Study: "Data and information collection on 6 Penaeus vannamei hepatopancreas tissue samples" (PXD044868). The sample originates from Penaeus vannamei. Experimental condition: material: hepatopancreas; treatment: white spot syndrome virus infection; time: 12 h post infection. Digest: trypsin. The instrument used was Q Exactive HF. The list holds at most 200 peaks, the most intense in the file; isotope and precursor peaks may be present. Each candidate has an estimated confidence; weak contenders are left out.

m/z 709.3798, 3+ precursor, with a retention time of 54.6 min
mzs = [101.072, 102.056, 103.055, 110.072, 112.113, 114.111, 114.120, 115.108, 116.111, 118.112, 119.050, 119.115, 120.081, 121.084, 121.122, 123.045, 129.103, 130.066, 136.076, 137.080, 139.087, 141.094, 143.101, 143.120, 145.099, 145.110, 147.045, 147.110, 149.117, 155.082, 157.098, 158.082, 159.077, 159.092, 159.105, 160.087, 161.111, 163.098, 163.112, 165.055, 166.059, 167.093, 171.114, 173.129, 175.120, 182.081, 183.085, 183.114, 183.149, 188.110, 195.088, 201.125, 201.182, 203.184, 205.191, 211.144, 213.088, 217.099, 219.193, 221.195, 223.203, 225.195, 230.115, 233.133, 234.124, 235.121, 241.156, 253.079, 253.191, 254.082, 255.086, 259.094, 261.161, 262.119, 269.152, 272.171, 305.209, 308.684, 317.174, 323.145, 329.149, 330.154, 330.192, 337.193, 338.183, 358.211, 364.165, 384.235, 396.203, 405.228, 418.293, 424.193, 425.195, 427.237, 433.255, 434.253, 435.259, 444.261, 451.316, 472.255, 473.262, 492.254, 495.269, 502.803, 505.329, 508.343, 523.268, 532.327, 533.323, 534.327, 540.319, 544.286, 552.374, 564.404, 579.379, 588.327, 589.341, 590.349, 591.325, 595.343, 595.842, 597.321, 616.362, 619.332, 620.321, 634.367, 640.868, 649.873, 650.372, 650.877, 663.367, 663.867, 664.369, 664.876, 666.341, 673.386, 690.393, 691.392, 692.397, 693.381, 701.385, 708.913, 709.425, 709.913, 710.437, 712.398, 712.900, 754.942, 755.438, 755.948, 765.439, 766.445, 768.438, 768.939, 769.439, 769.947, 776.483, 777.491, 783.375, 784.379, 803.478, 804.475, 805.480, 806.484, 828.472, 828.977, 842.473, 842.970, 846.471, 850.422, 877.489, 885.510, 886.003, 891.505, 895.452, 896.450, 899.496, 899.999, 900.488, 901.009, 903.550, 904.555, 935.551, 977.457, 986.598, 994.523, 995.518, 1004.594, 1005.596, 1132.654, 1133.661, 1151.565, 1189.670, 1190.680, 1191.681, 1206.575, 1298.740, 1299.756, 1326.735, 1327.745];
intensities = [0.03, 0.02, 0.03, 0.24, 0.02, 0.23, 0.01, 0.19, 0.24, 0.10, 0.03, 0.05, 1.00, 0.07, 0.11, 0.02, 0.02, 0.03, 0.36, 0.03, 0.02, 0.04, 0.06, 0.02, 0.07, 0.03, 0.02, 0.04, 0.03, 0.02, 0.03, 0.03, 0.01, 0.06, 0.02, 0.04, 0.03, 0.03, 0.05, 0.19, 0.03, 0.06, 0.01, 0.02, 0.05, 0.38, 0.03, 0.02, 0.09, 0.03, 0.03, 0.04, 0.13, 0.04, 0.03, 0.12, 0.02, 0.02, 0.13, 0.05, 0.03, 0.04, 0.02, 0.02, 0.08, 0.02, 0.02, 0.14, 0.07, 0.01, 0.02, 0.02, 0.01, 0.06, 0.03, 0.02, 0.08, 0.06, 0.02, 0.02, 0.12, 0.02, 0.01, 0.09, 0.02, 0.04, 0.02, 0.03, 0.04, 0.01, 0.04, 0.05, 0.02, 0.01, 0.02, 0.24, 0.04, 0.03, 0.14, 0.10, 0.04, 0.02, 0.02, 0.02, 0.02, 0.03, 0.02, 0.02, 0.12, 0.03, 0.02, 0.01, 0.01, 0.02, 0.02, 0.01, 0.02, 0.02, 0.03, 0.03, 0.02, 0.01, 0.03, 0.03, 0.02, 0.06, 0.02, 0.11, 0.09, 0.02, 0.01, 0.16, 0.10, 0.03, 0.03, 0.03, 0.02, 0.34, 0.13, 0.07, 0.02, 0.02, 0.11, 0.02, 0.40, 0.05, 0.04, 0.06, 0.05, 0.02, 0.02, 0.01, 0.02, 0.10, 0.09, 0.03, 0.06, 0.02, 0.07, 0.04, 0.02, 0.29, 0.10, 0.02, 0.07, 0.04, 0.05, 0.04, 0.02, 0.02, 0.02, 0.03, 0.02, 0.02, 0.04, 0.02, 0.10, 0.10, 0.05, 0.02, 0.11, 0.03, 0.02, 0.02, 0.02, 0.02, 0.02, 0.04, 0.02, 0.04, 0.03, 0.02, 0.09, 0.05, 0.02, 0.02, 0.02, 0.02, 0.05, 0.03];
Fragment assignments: 182.081 y1 | 329.149 y2 | 434.253 b1 | 533.323 b2 | 634.367 b3 | 691.392 b4 | 804.475 b5 | 903.550 b6 | 1004.594 b7 | 1132.654 b8 | 1189.670 b9 | 1326.735 b10 | 663.867 b10++ | 712.398 b11++ | 768.939 b12++ | 842.473 b13++ | 899.496 b14++ | 783.375 y6-NH3 | 977.457 y8-NH3 | 616.362 b3-H2O | 673.386 b4-H2O | 505.329 a2 | 776.483 a5 | 1298.740 a10 | 143.120 internal GL-CO | 159.077 internal TG | 167.093 internal GH-CO | 171.114 internal GL | 173.129 internal VT-CO | 183.114 internal VT-H2O | 183.149 internal PL-CO | 195.088 internal GH | 201.125 internal VT | 211.144 internal PL | 230.115 internal TQ | 234.124 internal FN-CO | 235.121 internal HP | 261.161 internal LF | 262.119 internal FN | 323.145 internal QGH | 358.211 internal PLF | 424.193 internal TQGH | 472.255 internal PLFN | 495.269 internal HPLF | 101.072 imm(Q) | 102.056 imm(E) | 110.072 imm(H) | 136.076 imm(Y) | 114.111 reporter ion | 114.120 reporter ion | 115.108 reporter ion | 116.111 reporter ion | 118.112 reporter ion | 119.115 reporter ion | 121.122 reporter ion | 137.080 imm(Y) isotope | 183.085 y1 isotope | 330.154 y2 isotope | 425.195 internal TQGH isotope | 435.259 b1 isotope | 473.262 internal PLFN isotope | 534.327 b2 isotope | 664.369 b10++ isotope | 664.876 b10++ 2nd isotope | 692.397 b4 isotope | 712.900 b11++ isotope | 769.439 b12++ isotope | 769.947 b12++ 2nd isotope | 777.491 a5 isotope | 784.379 y6-NH3 isotope | 805.480 b5 isotope | 806.484 b5 2nd isotope | 842.970 b13++ isotope | 899.999 b14++ isotope | 904.555 b6 isotope | 1005.596 b7 isotope | 1133.661 b8 isotope | 1190.680 b9 isotope | 1191.681 b9 2nd isotope | 1327.745 b10 isotope
ID: [iTRAQ8plex]-EVTGLVTQGHPLFNFY
Match confidence: 99%
Mods: an iTRAQ 8-plex tag on the N-terminus
Elemental formula: C93[13C]7H148N23[15N]O27
Theoretical neutral mass: 2125.1151 Da
Mass error: +1.2 ppm
Explained intensity: 52%
Cleavages seen: 15 of 15
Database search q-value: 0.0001
Source protein: Putative hemocytin (C7M84_019118, A0A3R7P7D5)
Location: 430-445
Organism: Penaeus vannamei
Order not shown by the fragments: none